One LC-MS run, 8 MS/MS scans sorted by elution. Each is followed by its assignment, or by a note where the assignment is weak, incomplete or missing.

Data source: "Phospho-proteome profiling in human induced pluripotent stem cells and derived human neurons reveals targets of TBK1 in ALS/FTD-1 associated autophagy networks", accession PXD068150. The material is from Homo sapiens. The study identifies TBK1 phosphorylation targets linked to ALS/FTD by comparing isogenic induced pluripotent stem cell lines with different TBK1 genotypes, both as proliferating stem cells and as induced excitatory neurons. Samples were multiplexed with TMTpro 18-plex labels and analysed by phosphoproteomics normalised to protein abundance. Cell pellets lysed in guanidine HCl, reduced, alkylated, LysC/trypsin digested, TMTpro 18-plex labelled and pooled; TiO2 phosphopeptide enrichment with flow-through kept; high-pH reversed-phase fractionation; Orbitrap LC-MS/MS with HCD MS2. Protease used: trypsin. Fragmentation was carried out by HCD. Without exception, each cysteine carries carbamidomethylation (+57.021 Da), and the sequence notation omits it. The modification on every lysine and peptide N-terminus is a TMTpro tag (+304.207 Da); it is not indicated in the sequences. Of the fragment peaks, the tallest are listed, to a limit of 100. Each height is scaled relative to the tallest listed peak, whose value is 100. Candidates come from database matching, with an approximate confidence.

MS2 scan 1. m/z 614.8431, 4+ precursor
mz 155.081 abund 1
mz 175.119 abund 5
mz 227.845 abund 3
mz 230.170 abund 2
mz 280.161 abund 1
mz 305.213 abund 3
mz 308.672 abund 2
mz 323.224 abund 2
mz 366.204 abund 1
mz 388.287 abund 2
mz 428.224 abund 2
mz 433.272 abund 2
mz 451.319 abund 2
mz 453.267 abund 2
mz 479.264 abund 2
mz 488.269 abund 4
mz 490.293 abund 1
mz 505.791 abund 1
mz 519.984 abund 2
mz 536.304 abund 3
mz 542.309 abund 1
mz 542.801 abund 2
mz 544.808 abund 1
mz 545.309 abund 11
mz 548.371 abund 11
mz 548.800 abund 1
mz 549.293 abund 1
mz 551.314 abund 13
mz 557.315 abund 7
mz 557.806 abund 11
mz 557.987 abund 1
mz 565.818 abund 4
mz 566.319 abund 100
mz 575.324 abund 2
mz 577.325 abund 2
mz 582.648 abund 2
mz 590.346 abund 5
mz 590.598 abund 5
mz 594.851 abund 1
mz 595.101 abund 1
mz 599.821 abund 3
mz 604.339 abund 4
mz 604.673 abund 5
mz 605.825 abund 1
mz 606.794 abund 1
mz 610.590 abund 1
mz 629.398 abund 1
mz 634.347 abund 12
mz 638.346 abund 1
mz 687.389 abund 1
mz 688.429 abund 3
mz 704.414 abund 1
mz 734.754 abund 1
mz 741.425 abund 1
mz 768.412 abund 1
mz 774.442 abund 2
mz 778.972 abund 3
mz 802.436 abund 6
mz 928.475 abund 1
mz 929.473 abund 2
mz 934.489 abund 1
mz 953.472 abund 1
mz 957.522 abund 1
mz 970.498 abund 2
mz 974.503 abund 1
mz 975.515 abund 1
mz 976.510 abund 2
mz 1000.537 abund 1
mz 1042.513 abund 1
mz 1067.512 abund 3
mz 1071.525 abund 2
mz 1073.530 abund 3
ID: QGSGPAPTTHKGT[Phospho]PK
Chance of being right: 0.95
Cleavages seen: 8 of 14
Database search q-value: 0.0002
Taxon: Homo sapiens
Peaks accounted for:
ion	m/z
b4	634.35
y2	548.37
b6	802.44
precursor-H3PO4^4+ iso1	590.60
precursor-H3PO4^4+	590.35
intact tag	305.21
y9-H3PO4^2+	778.97
y4-H3PO4	688.43
b1	433.27
a6	774.44
y1	451.32
b3	577.33
y13-NH3^2+	975.52
precursor-NH3^4+	610.59
y6-H3PO4^2+	629.40
b8	1000.54
b2	490.29

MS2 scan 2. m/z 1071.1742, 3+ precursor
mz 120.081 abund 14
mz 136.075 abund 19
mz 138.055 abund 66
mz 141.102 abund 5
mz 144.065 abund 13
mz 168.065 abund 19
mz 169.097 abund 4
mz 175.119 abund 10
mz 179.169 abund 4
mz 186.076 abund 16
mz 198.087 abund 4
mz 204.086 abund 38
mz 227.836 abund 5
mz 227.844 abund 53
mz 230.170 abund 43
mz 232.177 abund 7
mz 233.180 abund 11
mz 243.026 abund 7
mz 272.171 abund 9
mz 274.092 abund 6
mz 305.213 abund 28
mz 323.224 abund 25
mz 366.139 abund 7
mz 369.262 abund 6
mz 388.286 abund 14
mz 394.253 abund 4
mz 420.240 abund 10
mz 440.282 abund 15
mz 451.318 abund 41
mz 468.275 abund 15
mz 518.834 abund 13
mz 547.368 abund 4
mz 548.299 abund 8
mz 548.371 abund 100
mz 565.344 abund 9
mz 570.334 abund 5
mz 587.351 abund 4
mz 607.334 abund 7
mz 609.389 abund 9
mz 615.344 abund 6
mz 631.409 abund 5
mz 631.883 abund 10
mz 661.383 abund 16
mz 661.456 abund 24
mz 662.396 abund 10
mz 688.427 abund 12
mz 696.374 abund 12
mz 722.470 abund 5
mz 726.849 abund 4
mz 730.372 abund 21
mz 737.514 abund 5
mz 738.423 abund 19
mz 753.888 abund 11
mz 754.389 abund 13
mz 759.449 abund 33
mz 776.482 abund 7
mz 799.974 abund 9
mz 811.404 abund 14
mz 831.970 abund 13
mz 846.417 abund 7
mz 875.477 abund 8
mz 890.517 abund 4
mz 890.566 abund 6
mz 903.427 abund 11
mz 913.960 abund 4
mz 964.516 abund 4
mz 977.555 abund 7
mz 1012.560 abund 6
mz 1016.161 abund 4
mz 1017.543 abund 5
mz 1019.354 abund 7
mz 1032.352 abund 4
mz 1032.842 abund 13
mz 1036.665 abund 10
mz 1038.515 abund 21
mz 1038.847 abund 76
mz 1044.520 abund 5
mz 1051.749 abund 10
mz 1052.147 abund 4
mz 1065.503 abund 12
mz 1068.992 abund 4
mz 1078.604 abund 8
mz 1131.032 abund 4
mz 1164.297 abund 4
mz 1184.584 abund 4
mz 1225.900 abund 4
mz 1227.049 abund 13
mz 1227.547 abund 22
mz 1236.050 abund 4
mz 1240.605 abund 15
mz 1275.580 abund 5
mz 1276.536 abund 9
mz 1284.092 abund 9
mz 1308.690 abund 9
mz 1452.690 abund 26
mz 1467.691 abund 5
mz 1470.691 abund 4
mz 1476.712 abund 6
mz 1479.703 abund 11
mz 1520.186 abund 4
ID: YFDNKDDDS[Phospho]DTETSNDLPK
Chance of being right: 0.95
Cleavages seen: 14 of 18
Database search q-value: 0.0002
Taxon: Homo sapiens
Peaks accounted for:
ion	m/z
y2	548.37
y1	451.32
y4-NH3	759.45
intact tag	305.21
y3	661.46
b16-H3PO4^2+ iso1	1227.55
b3	730.37
precursor-H3PO4^3+	1038.52
Imm-Y	136.08
b1	468.28
a1	440.28
b8^2+	811.40
Imm-F	120.08
b7^2+ iso1	754.39
b16-H3PO4^2+	1227.05
b6^2+	696.37
precursor-NH3^3+	1065.50
b7^2+	753.89
b10-H3PO4^2+	903.43
y9	1308.69
y7	1078.60
y6	977.56
y4	776.48
b2	615.34
a2	587.35
b13-H3PO4^2+	1068.99
y5	890.52

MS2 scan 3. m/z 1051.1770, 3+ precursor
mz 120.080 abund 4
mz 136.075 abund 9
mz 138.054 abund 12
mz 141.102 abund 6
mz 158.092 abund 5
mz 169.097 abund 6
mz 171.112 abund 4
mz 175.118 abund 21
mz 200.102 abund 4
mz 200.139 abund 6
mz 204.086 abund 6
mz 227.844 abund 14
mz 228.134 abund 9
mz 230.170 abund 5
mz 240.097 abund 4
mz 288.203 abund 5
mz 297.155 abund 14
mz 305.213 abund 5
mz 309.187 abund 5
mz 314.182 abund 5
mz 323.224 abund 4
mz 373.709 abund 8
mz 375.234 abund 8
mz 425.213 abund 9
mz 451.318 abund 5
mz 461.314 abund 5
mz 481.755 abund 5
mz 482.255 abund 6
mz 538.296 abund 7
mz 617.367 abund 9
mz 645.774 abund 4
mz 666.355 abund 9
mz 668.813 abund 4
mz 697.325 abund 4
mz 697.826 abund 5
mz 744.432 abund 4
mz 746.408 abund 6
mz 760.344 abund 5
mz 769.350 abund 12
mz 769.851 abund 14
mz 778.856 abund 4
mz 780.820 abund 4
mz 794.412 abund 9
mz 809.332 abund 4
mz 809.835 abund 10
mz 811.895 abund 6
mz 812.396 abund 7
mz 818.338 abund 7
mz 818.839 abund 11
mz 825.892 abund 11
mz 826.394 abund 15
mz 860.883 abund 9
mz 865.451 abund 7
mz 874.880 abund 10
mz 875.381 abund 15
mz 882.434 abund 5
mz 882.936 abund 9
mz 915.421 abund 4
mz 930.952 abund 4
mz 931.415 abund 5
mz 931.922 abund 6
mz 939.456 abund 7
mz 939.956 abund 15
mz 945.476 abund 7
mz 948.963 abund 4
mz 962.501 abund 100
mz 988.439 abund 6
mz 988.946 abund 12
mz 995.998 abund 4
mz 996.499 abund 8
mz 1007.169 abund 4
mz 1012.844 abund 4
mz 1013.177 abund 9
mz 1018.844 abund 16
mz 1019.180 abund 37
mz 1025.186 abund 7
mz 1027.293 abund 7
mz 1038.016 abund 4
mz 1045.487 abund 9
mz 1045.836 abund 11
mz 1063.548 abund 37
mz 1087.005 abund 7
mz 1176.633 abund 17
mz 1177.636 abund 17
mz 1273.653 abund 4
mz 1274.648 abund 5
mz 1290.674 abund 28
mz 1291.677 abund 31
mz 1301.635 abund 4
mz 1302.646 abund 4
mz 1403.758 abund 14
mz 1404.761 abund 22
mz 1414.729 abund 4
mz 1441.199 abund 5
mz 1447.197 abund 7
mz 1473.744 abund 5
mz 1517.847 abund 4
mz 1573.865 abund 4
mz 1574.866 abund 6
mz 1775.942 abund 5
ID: RSS[Phospho]EASQCSGGSGLLNLTPAQQYSLR
Chance of being right: 0.60
Also possible: RS[Phospho]SEASQCSGGSGLLNLTPAQQYSLR 0.35
Taxon: Homo sapiens
Peaks accounted for for the first candidate:
ion	m/z
y8	962.50
y9	1063.55
y11 iso1	1291.68
y11	1290.67
y12 iso1	1404.76
y1	175.12
y10 iso1	1177.64
y10	1176.63
b16-H3PO4^2+ iso1	939.96
b14^2+ iso1	875.38
b14-H3PO4^2+ iso1	826.39
internal-PAQ	297.16
y12	1403.76
b13-H3PO4^2+ iso1	769.85
b13-H3PO4^2+	769.35
b16^2+ iso1	988.95
b13^2+ iso1	818.84
b14-H3PO4^2+	825.89
b14^2+	874.88
y6	794.41
Imm-Y	136.08
internal-LN	228.13
b3-H3PO4	617.37
b15-H3PO4^2+ iso1	882.94
y5	666.36
internal-PAQQ	425.21
b4-H3PO4^2+	373.71
b17-H3PO4^2+ iso1	996.50
y3	375.23
b13^2+	818.34
y7	865.45
b18-NH3^2+	1087.01
b16-H3PO4^2+	939.46
y4	538.30
y8-NH3	945.48
internal-PA-CO	141.10
y8^2+ iso1	482.26
b4-H3PO4	746.41
b15^2+ iso1	931.92
internal-LN-CO	200.14
internal-PA	169.10
b16^2+	988.44
y14 iso1	1574.87
y8^2+	481.76
b15-H3PO4^2+	882.43
y1-NH3	158.09
y11-NH3 iso1	1274.65
b1	461.31
intact tag	305.21
b15^2+	931.42
b3-H3PO4^2+	309.19
y2	288.20
b12-H2O^2+	780.82
y14	1573.87
b13-H2O^2+	809.33
b5	915.42
internal-GL	171.11
b17-H3PO4^2+	996.00
internal-AQ	200.10
b10-H3PO4^2+	668.81
y11-NH3	1273.65
b8^2+	645.77

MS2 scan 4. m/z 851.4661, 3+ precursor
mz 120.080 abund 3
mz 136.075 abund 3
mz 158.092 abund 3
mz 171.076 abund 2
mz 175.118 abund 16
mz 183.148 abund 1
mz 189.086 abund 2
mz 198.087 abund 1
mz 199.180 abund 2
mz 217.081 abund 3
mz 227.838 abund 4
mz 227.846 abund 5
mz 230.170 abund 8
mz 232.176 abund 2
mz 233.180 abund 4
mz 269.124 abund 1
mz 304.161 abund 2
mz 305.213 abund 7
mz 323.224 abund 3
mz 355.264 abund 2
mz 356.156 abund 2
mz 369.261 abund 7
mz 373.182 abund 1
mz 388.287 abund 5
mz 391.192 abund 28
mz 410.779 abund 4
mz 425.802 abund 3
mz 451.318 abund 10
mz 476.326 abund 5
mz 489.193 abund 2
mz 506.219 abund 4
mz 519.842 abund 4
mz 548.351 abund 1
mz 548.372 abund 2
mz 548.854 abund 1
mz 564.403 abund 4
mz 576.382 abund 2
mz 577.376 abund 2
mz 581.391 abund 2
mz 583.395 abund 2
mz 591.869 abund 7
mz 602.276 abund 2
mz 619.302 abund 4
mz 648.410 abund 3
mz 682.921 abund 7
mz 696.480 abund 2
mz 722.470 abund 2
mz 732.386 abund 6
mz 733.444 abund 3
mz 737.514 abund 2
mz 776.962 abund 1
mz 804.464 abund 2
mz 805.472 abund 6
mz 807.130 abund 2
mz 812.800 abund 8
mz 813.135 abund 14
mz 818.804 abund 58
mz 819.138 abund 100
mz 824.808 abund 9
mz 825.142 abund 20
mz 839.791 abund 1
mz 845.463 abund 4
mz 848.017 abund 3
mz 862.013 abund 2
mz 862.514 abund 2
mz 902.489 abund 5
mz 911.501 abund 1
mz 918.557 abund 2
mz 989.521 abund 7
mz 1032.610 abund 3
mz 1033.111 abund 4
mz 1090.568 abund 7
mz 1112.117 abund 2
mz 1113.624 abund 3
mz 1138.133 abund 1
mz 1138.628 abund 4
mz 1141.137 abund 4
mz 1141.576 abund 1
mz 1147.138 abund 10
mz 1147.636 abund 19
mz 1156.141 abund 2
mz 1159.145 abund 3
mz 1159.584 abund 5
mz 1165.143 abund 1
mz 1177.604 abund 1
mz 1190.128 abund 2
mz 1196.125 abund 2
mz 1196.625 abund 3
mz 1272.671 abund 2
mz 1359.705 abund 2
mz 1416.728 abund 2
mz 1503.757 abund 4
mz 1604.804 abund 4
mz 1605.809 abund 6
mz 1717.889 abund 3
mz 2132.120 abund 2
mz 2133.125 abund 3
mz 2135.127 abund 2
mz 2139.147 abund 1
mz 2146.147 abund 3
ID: KLTSGSLS[Phospho]TSGILLDSER
Chance of being right: 0.99
Cleavages seen: 17 of 17
Taxon: Homo sapiens
Peaks accounted for:
ion	m/z
precursor-H3PO4^3+ iso1	819.14
precursor-H3PO4^3+	818.80
y3	391.19
y1	175.12
b8-H3PO4^2+	682.92
b6^2+	591.87
y10	1090.57
b1^2+	369.26
y9	989.52
intact tag	305.21
y6	732.39
b11-H3PO4^2+	805.47
y16-H3PO4 iso1	1605.81
y8	902.49
y11-H3PO4	1159.58
b3^2+	476.33
y15-H3PO4	1503.76
b15-H3PO4^2+ iso1	1033.11
y5	619.30
y4	506.22
b4^2+	519.84
y7	845.46
y16-H3PO4	1604.80
b7^2+	648.41
y17-H3PO4	1717.89
internal-SE	217.08
y1-NH3	158.09
b2^2+	425.80
b9-H3PO4^2+	733.44
b15-H3PO4^2+	1032.61
y14-H3PO4	1416.73
b13-H3PO4^2+	918.56
b12-H3PO4^2+ iso1	862.51
y12-H3PO4	1272.67
y2	304.16
internal-TS-H2O	171.08
b1	737.51
y13-H3PO4	1359.71
b12-H3PO4^2+	862.01
y5-NH3	602.28
internal-TS	189.09
y4-NH3	489.19
y3-H2O	373.18
b5^2+ iso1	548.85
b5^2+	548.35
b10-H3PO4^2+	776.96

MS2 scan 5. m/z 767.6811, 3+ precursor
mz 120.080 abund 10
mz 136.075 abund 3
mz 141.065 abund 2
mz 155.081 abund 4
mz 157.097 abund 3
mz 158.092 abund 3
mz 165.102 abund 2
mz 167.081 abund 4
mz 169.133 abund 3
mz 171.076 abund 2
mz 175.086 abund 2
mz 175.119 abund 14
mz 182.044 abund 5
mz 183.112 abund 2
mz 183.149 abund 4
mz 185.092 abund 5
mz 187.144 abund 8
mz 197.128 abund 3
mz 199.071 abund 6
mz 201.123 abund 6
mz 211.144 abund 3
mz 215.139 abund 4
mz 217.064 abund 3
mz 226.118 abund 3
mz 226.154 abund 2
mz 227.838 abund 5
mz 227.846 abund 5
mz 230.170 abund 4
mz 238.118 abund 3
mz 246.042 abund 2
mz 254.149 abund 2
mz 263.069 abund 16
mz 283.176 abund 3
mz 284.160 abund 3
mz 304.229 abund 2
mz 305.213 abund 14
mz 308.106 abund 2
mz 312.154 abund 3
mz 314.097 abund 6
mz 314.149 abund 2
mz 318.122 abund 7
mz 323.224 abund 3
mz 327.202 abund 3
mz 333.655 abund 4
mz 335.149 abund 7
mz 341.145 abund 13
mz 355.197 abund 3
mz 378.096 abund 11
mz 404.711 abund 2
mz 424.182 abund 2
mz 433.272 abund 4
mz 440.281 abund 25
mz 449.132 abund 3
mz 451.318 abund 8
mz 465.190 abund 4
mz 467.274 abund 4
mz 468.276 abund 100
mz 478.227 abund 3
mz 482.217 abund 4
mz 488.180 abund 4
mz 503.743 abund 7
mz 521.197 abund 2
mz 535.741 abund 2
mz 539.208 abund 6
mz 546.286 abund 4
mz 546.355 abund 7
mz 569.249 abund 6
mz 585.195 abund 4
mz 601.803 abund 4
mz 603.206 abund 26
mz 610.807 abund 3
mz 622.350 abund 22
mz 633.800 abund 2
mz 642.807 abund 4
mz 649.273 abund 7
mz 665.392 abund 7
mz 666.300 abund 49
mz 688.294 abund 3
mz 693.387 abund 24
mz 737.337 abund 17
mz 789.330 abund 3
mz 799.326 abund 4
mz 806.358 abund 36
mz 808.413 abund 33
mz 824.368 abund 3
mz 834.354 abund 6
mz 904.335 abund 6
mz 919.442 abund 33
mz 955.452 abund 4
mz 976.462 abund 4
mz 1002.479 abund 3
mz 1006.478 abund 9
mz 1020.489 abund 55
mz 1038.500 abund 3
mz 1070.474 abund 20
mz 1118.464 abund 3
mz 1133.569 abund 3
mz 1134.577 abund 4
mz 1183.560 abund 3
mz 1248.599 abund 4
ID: YPGADM[Oxidation]DITLS[Phospho]APSFCR
Chance of being right: 0.99
Cleavages seen: 14 of 16
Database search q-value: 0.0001
Taxon: Homo sapiens
Peaks accounted for:
ion	m/z
b1	468.28
y9-H3PO4	1020.49
y5	666.30
y7-H3PO4	806.36
b5	808.41
y8-H3PO4	919.44
internal-PGADM[Oxidation]D	603.21
a1	440.28
b4	693.39
b3	622.35
b7	1070.47
y6	737.34
internal-DM[Oxidation]	263.07
intact tag	305.21
y1	175.12
internal-PGAD	341.15
internal-DM[Oxidation]D	378.10
Imm-F	120.08
b7-CH4SO	1006.48
internal-IT-CO	187.14
y5-NH3	649.27
a4	665.39
y2-NH3	318.12
y2	335.15
y4	569.25
y7	904.34
internal-PS	185.09
internal-IT	215.14
y11-H3PO4	1248.60
y5^2+	333.66
y10-H3PO4 iso1	1134.58
y3-NH3	465.19
y3	482.22
internal-PGADM[Oxidation]	488.18
b6	955.45
internal-PG	155.08
internal-PS-H2O	167.08
internal-PGA	226.12
internal-IT-H2O	197.13
y10-H3PO4	1133.57
b8	1183.56
y1-NH3	158.09
internal-PS-CO	157.10
y9	1118.46
internal-ADM[Oxidation]D	449.13
Imm-Y	136.08
internal-FC	308.11

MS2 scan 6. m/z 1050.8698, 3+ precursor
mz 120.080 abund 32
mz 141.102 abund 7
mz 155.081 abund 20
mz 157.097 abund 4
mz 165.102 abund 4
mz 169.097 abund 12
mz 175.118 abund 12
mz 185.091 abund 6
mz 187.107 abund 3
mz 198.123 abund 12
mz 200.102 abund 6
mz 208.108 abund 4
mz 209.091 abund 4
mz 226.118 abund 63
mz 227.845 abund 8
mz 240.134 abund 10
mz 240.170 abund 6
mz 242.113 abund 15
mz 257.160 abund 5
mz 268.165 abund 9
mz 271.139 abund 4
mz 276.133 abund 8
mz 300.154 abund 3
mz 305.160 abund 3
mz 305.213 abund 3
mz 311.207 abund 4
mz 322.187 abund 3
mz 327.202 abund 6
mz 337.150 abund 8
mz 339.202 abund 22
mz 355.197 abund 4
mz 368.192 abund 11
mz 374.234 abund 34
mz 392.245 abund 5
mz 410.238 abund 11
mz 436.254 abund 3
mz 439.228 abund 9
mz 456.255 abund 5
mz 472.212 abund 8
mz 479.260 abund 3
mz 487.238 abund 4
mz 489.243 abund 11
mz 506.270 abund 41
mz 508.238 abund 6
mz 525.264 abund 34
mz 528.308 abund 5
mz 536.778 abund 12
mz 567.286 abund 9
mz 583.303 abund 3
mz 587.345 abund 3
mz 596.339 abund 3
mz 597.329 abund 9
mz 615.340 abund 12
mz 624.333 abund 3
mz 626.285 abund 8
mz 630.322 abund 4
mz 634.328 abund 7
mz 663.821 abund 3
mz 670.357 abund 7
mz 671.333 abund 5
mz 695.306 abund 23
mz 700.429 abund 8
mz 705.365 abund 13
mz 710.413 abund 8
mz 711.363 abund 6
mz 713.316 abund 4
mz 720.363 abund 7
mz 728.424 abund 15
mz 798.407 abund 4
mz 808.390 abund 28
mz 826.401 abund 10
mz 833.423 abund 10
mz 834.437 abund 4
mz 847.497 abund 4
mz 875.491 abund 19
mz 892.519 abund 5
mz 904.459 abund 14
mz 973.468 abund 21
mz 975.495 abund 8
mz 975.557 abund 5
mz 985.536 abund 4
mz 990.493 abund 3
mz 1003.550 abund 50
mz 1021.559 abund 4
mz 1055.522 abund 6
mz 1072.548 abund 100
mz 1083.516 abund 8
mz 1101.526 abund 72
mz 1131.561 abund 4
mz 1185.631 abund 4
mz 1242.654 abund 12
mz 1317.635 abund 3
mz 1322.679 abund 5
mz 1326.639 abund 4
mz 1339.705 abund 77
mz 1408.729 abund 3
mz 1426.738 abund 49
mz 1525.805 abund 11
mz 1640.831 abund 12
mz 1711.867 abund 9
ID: S[Phospho]PGSIFQPQLADVSPGLPAAQAQPSFR
Chance of being right: 0.99
Cleavages seen: 23 of 26
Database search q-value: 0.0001
Taxon: Homo sapiens
Peaks accounted for:
ion	m/z
y10	1072.55
y13	1339.71
b7	1101.53
internal-QP	226.12
b7-H3PO4	1003.55
y14	1426.74
y4	506.27
internal-PQLAD	525.26
Imm-F	120.08
b5-H2O	808.39
b4-H2O	695.31
internal-PQL	339.20
b6	973.47
internal-PG	155.08
b6-H3PO4	875.49
b5-H3PO4	728.42
internal-PGS	242.11
y8	904.46
y6	705.37
b4-H3PO4	615.34
y10^2+	536.78
y1	175.12
y12	1242.65
internal-PA	169.10
y16	1640.83
internal-QP-CO	198.12
internal-PQLA	410.24
y15	1525.81
y4-NH3	489.24
internal-PAAQ	368.19
y7	833.42
b5	826.40
internal-PAA	240.13
internal-PAAQA	439.23
y17	1711.87
internal-PGL	268.17
internal-PAAQAQ	567.29
b7-H2O	1083.52
internal-FQ	276.13
y9	975.50
b3	626.29
b1	472.21
y5	634.33
y13^2+	670.36
internal-PA-CO	141.10
internal-SP	185.09
internal-AQ	200.10
y10-NH3	1055.52
y13-NH3	1322.68
b3-H3PO4	528.31
internal-PGSIFQ	630.32
b4	713.32
internal-AAQ	271.14
y11	1185.63
b9	1326.64
internal-PGSI	355.20
a5	798.41
internal-SP-CO	157.10
y2	322.19
y2-NH3	305.16
internal-LAD	300.15
internal-PQLADV	624.33
internal-PGLPA	436.25
intact tag	305.21
internal-VS	187.11
y14-H2O	1408.73

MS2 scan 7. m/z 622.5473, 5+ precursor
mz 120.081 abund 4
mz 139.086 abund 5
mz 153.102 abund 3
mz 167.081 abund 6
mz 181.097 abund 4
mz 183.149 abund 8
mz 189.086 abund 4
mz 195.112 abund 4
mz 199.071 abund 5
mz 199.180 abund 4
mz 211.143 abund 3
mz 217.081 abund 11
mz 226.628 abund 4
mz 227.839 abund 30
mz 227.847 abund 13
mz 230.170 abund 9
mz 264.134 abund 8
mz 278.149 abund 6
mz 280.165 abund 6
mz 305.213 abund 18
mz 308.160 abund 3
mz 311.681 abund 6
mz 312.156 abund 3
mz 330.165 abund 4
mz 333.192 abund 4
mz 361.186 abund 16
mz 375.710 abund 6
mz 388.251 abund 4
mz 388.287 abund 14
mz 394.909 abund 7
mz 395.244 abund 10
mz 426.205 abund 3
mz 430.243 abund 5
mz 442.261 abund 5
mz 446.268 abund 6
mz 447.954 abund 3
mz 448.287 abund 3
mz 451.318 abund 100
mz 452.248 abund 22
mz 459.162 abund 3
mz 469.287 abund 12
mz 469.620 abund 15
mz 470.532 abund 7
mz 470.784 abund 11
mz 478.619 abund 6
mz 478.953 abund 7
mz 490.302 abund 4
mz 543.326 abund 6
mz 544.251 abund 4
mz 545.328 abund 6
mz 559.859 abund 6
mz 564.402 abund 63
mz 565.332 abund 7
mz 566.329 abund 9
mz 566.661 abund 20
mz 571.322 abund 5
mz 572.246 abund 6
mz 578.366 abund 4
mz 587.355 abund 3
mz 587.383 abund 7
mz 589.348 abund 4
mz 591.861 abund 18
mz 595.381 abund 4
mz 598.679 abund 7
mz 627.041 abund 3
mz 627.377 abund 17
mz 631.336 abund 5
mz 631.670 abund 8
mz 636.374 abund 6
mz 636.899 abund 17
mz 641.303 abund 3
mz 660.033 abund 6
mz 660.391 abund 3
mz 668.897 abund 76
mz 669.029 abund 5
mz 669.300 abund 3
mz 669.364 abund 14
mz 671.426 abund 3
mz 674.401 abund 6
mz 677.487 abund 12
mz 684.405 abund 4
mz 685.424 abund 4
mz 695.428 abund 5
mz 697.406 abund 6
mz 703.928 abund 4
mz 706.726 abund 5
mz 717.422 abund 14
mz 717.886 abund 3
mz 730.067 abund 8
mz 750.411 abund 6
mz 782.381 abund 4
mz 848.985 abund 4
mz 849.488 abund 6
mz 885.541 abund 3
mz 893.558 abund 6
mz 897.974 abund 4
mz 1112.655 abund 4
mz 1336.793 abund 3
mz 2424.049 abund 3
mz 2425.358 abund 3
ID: M[Oxidation]LGQKAT[Phospho]PPPS[Phospho]PLLSELLK
Chance of being right: 0.99
Cleavages seen: 10 of 18
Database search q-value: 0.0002
Peaks accounted for:
ion	m/z
y1	451.32
b7-H3PO4^2+	668.90
y2	564.40
b1	452.25
b5^2+	591.86
intact tag	305.21
b6^2+	627.38
b8-H3PO4^2+	717.42
y3	677.49
b2	565.33
y5	893.56
b4	750.41
internal-PPS[Phospho]PL	572.25
internal-LSE	330.17
b11-H3PO4^2+	897.97
internal-PPPS[Phospho]PL	669.30
internal-PPPS[Phospho]	459.16
b7-H3PO4	1336.79
b7^2+	717.89
internal-LSE-H2O	312.16

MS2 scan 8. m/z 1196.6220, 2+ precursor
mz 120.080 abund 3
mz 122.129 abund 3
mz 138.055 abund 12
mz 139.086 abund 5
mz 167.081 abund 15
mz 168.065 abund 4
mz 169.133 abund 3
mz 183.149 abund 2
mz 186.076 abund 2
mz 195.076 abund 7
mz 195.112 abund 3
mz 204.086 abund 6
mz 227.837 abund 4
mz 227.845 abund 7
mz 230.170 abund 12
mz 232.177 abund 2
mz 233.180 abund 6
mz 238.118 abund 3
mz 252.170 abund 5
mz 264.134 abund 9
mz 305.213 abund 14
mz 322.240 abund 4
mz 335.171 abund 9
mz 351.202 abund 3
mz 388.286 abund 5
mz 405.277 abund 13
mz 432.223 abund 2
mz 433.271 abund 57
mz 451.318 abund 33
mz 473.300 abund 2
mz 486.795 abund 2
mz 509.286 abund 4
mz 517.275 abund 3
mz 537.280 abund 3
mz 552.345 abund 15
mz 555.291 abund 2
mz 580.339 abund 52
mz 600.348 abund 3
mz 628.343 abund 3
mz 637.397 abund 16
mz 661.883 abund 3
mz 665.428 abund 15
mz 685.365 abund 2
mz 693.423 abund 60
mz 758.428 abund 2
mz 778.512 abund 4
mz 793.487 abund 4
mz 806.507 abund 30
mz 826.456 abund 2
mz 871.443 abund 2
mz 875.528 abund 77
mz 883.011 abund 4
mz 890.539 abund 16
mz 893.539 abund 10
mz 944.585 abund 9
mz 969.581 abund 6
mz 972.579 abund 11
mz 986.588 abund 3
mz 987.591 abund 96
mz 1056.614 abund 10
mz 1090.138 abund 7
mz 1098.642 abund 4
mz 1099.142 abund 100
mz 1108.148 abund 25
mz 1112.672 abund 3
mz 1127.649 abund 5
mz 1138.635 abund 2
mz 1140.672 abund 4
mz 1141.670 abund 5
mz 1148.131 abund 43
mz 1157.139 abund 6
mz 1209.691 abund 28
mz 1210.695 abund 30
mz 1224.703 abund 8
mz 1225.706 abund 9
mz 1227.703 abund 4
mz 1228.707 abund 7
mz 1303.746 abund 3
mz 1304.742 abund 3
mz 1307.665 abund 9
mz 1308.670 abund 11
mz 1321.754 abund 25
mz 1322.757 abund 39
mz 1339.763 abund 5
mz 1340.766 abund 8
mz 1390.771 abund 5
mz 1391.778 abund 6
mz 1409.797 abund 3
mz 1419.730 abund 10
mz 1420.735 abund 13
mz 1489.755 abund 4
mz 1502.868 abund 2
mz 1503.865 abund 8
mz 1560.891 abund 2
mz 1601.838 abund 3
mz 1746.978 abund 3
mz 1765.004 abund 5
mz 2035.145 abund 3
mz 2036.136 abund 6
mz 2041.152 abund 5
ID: QFLIS[Phospho]PPAS[Phospho]PPVGWK
Chance of being right: 0.99
Cleavages seen: 10 of 14
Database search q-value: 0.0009
Peaks accounted for:
ion	m/z
y6	987.59
b5-H3PO4	875.53
b3	693.42
b1	433.27
b2	580.34
y10-H3PO4 iso1	1322.76
y1	451.32
b4	806.51
y10-H3PO4	1321.75
y5	890.54
y2	637.40
a2	552.35
a3	665.43
intact tag	305.21
y10 iso1	1420.74
a1	405.28
b6-H3PO4	972.58
b9-H3PO4 iso1	1308.67
y7-H3PO4	1056.61
y10	1419.73
b9-H3PO4	1307.67
y9-H3PO4 iso1	1225.71
y9-H3PO4	1224.70
b8-H3PO4 iso1	1141.67
y8-H3PO4	1127.65
a4	778.51
b8-H3PO4	1140.67
y4	793.49
Imm-F	120.08
internal-PPVG	351.20
y12-H3PO4	1601.84
internal-PP	195.11
internal-PPVGW	537.28